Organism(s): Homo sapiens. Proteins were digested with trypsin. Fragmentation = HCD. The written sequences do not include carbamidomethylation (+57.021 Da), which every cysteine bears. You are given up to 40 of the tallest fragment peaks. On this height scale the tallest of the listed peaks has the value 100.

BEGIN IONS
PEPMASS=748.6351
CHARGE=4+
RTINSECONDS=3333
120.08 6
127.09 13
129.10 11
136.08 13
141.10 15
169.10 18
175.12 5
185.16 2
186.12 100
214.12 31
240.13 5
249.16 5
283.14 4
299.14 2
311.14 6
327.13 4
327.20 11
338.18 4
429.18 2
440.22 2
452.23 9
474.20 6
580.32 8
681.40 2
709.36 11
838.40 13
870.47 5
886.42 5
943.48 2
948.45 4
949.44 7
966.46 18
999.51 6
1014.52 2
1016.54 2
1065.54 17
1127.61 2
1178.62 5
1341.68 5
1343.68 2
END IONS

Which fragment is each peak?
y1 at 175.12; y2 at 338.18; y3 at 452.23; y4 at 580.32; y5 at 709.36; y6 at 838.40; y7 at 966.46; y8 at 1065.54; y9 at 1178.62; y10 at 1341.68; b2 at 214.12; b3 at 327.20; y7-18 at 948.45; y7-17 at 949.44; a2 at 186.12; internal FY-28 at 283.14; internal YY-28 at 299.14; internal FY at 311.14; internal YY at 327.13; internal FYY at 474.20; F immonium at 120.08; Y immonium at 136.08

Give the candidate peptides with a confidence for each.
NVIAGIRETEEKFYYIVQEEKNYR
Probability: 99%

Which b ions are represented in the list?
b2 and b3.

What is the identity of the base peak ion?
The peak at m/z 186.12 is assigned to a2, which represents the first 2 residues (NV), charge 1+, minus CO.

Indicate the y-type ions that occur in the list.
y1, y2, y3, y4, y5, y6, y7, y8, y9 and y10.